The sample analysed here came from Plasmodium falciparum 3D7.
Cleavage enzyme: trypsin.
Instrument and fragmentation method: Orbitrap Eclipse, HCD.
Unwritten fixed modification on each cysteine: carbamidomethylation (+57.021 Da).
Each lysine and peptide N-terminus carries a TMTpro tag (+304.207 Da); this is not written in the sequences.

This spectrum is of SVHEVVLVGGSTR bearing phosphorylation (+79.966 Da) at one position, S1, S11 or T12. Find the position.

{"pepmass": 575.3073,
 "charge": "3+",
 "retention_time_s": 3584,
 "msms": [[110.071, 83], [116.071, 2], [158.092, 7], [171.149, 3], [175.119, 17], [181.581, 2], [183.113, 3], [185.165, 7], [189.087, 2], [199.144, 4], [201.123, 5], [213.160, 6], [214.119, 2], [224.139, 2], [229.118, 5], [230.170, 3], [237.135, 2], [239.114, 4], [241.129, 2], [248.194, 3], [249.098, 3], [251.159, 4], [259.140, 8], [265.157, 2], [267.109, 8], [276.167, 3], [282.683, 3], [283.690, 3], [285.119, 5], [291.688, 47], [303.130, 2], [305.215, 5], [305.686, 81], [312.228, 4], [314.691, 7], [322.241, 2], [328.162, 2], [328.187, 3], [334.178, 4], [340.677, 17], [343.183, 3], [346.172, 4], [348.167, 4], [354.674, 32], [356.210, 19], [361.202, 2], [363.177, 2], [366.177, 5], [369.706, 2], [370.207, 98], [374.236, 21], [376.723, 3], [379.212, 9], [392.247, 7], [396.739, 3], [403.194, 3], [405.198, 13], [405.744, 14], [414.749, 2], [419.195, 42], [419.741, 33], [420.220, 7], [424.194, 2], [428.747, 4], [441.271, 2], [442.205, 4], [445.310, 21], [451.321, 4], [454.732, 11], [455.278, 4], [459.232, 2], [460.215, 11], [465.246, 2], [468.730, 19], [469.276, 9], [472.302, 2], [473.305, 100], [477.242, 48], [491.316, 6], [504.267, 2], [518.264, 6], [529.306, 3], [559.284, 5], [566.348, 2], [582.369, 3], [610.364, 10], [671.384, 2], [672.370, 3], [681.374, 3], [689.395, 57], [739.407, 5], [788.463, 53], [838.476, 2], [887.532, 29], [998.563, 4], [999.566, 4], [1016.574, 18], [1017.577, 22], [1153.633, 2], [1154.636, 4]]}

What is seen for y5 at 477.242, y7 at 689.395 and y8 at 788.463 fits S1 and does not fit S11. The modification must be on S1, not on T12, to fit y5 at 477.242, y7 at 689.395 and y8 at 788.463. S1 bears the modification, and the peptide is S[+79.9663]VHEVVLVGGSTR.

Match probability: 0.99
Fragment ions:
- y1, 175.119
- y2, 276.167
- y4, 420.220
- y5, 477.242
- y7, 689.395
- y8, 788.463
- y9, 887.532
- y10, 1016.574
- y11, 1153.633
- b3²⁺, 354.674
- b4²⁺, 419.195
- b5²⁺, 468.730
- b6²⁺, 518.264
- y1-NH3, 158.092
- y2-NH3, 259.140
- y3-NH3, 346.172
- y4-NH3, 403.194
- y5-H2O, 459.232
- y5-NH3, 460.215
- y6-NH3, 559.284
- y7-H2O, 671.384
- y7-NH3, 672.370
- y10-H2O, 998.563
- b2-H3PO4, 473.305
- b3-H3PO4, 610.364
- b3-H3PO4²⁺, 305.686
- b4-H3PO4, 739.407
- b4-H3PO4²⁺, 370.207
- b5-H3PO4, 838.476
- b5-H3PO4²⁺, 419.741
- b6-H3PO4²⁺, 469.276
- internal VV-CO, 171.149
- internal VL-CO, 185.165
- internal ST, 189.087
- internal VV, 199.144
- internal EV-CO, 201.123
- internal VL, 213.160
- internal VGG, 214.119
- internal EV, 229.118
- internal VH, 237.135
- internal HE-CO, 239.114
- internal HE-H2O, 249.098
- internal HE, 267.109
- internal GGST, 303.130
- internal VVL, 312.228
- internal EVV, 328.187
- internal VHE-H2O, 348.167
- internal VHE, 366.177
- internal EVVL, 441.271
- internal VHEV, 465.246
- imm H, 110.071
- intact tag, 305.215
- y10-H2O+i, 999.566
- y10+i, 1017.577